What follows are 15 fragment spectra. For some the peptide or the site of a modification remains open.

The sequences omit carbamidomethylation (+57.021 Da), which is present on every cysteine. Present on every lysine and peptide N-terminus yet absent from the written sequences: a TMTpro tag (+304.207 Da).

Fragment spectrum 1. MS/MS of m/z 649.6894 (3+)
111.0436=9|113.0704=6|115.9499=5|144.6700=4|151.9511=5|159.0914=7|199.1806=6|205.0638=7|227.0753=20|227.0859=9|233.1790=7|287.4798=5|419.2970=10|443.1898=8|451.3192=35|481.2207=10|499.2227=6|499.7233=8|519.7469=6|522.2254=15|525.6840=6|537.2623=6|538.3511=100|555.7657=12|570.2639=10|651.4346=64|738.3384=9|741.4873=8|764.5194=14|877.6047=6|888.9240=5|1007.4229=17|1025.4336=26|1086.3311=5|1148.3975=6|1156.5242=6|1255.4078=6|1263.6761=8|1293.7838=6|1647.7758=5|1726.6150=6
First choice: unidentified

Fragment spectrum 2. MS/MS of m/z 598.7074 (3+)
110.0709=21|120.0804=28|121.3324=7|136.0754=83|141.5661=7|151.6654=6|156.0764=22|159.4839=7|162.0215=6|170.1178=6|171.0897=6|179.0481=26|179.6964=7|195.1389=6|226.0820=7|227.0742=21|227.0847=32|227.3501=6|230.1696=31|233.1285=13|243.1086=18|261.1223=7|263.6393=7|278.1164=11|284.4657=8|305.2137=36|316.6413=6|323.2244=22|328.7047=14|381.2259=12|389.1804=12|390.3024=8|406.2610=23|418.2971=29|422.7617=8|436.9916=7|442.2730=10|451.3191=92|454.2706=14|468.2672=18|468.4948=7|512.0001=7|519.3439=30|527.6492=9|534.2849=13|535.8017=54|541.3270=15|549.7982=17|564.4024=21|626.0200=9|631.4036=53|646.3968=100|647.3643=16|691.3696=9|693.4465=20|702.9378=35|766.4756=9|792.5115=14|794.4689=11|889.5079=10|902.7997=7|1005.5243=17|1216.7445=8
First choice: TLQNQLVELK
Est. probability: 85%
Labelled peaks:
mz,ion
451.3191,y1
305.2137,intact tag
519.3439,b2
406.2610,b1
564.4024,y2
693.4465,y3
792.5115,y4
889.5079,b5

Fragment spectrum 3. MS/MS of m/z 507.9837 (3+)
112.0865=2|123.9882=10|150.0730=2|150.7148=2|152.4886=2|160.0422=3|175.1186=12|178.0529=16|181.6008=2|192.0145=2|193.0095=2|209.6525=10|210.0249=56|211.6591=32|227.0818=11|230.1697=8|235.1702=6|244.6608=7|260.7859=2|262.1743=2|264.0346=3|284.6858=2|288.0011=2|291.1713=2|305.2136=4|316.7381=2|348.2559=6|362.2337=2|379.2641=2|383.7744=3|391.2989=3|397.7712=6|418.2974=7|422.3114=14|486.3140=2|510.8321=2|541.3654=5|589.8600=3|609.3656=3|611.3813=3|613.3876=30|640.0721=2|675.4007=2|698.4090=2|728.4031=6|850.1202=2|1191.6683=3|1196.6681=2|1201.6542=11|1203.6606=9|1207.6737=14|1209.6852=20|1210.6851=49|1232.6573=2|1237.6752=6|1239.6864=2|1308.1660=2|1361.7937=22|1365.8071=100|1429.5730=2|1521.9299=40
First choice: unknown

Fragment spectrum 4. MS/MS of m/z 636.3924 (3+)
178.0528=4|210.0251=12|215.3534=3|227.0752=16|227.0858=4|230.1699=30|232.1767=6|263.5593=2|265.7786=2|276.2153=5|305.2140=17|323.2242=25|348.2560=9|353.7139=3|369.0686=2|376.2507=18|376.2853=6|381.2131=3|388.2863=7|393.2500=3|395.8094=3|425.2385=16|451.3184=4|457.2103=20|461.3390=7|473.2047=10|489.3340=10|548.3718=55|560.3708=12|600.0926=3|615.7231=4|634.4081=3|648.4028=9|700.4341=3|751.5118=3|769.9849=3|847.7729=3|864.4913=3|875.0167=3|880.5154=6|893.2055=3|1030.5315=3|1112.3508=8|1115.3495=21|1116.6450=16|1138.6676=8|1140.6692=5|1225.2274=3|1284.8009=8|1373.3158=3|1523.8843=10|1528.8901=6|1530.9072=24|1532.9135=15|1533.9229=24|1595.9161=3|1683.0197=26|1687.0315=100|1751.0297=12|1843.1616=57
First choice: ALAM[Oxidation]GYKPK
Est. probability: 60%
Labelled peaks:
mz,ion
548.3718,y2
376.2507,b1
305.2140,intact tag
560.3708,b3
489.3340,b2
348.2560,a1
461.3390,a2
451.3184,y1
700.4341,b5-CH4SO

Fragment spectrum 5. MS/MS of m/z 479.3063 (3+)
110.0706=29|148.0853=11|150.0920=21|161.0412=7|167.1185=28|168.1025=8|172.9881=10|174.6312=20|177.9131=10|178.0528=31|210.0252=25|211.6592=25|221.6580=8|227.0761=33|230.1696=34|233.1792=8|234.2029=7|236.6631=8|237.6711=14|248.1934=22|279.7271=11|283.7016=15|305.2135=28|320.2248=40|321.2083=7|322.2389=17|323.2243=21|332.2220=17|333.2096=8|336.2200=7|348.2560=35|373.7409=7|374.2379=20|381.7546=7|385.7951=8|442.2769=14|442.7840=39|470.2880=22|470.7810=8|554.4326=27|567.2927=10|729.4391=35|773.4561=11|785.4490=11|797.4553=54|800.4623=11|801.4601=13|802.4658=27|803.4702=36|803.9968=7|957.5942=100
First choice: none found

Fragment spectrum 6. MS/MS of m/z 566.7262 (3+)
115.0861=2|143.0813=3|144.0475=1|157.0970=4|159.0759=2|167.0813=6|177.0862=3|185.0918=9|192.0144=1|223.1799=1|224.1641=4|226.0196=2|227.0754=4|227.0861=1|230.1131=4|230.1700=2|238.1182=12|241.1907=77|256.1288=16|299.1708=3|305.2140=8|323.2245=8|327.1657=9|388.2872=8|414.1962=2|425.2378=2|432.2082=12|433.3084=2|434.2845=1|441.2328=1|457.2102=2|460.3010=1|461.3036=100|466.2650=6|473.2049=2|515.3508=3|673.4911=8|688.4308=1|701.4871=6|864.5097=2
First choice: unknown

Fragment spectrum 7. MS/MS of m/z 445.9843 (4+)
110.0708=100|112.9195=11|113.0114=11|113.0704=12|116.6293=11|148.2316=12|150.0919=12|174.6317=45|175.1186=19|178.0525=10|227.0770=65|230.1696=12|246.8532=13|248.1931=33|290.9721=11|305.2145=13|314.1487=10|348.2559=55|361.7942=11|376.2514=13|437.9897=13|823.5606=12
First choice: no peptide assigned

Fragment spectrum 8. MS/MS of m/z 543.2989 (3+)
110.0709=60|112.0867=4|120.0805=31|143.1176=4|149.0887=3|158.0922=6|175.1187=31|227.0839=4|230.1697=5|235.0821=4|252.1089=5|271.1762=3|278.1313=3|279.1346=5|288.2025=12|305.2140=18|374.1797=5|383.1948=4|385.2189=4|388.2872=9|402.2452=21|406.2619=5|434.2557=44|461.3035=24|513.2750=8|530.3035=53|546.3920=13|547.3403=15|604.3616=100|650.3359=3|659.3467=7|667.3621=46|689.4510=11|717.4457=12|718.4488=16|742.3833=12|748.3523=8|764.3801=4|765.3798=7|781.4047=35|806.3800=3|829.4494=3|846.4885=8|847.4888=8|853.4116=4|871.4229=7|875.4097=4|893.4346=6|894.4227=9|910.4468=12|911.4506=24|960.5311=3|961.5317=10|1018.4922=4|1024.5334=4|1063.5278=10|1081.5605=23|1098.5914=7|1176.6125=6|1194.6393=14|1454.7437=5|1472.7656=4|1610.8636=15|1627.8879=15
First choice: not identified

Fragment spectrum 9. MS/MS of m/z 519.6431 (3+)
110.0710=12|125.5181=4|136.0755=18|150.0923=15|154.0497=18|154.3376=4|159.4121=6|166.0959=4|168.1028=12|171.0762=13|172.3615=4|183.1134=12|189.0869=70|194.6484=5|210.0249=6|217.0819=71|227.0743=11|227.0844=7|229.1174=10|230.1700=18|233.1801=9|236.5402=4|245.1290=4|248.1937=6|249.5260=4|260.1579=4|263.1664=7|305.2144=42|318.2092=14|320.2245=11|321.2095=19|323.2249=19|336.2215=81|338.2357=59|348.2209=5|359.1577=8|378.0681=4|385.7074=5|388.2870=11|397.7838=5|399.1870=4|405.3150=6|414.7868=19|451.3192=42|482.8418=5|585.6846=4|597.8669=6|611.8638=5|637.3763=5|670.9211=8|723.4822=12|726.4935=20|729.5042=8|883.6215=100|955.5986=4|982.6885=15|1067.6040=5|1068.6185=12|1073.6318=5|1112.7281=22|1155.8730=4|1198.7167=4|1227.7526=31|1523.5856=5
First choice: unidentified

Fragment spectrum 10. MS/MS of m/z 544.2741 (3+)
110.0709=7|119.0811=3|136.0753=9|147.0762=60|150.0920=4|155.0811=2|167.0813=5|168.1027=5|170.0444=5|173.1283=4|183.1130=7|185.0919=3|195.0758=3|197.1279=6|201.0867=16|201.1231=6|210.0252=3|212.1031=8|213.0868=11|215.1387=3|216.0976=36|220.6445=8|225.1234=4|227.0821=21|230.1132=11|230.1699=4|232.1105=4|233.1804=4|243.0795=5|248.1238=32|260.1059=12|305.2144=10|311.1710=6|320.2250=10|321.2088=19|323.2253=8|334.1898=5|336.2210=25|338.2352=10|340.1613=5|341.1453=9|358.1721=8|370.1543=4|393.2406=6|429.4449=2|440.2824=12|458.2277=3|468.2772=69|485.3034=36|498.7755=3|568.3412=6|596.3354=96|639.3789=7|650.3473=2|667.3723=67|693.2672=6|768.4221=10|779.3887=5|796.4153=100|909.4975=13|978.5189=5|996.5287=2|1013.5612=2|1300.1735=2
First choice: no confident match

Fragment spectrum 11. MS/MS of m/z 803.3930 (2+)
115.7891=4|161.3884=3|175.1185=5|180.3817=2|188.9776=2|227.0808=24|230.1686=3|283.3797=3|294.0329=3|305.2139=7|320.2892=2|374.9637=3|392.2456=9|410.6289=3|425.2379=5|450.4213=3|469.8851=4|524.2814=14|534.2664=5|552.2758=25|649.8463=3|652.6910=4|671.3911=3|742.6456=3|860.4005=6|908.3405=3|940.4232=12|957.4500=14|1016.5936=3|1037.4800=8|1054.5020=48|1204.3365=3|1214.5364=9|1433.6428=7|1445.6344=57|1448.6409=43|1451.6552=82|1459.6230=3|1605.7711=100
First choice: SCPPPGGSWGSGR
Est. probability: 90%
Labelled peaks:
mz,ion
1605.7711,prec
1054.5020,y11
552.2758,b2
957.4500,y10
524.2814,a2
940.4232,y10-NH3
392.2456,b1
1214.5364,y12
1037.4800,y11-NH3
305.2139,intact tag
860.4005,y9
534.2664,b2-H2O
175.1185,y1

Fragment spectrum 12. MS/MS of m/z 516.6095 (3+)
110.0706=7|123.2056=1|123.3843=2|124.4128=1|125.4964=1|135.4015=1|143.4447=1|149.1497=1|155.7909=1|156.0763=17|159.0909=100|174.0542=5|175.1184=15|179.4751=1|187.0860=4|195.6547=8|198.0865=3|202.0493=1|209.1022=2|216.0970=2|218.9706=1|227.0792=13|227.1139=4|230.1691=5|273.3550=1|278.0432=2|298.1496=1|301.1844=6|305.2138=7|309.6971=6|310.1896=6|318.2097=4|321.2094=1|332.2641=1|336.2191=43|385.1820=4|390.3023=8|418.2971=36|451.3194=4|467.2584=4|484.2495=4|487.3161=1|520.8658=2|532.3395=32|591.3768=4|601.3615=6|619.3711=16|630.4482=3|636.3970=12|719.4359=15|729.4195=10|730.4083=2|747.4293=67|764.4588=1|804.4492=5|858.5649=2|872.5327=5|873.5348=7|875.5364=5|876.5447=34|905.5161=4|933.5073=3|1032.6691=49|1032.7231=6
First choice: not identified

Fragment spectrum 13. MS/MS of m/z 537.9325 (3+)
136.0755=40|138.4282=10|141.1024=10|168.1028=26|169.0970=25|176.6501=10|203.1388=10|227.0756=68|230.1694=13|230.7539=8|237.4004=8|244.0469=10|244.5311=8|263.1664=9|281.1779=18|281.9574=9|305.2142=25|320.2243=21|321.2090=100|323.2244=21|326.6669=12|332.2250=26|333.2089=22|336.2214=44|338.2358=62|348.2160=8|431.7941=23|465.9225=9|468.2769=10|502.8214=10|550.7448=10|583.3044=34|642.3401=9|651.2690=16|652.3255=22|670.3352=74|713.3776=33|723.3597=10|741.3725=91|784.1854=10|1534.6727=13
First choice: unidentified

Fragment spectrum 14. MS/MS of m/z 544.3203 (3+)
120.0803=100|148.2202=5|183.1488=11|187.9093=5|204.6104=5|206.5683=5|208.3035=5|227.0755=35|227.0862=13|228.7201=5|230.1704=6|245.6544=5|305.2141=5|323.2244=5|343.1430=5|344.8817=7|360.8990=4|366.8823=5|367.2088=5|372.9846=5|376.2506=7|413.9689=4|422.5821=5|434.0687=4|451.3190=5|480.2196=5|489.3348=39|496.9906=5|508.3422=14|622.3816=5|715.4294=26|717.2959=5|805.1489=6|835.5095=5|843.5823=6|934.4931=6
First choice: ALPEFFNGK
Est. probability: 90%
Labelled peaks:
mz,ion
120.0803,imm F
489.3348,b2
715.4294,b4
508.3422,y2
376.2506,b1
305.2141,intact tag
451.3190,y1
622.3816,y3

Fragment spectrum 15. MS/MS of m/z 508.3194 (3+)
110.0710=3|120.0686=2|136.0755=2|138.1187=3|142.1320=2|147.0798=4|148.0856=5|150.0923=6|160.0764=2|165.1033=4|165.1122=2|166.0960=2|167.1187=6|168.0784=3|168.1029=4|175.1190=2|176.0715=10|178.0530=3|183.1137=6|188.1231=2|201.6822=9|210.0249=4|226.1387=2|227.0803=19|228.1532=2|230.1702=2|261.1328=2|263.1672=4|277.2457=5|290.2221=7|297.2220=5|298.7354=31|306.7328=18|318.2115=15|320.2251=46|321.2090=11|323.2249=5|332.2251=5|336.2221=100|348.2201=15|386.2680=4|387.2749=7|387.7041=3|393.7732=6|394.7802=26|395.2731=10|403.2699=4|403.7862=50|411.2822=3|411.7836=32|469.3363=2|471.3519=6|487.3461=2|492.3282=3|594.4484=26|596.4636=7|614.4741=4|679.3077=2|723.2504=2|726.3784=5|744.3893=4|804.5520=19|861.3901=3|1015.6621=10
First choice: no reliable match

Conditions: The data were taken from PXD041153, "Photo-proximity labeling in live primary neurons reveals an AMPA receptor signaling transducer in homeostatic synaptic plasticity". Derived from Rattus norvegicus. Enzyme used for proteolysis: trypsin. Run on Orbitrap Exploris 480. Note that fragments of known charge are reported as if singly charged.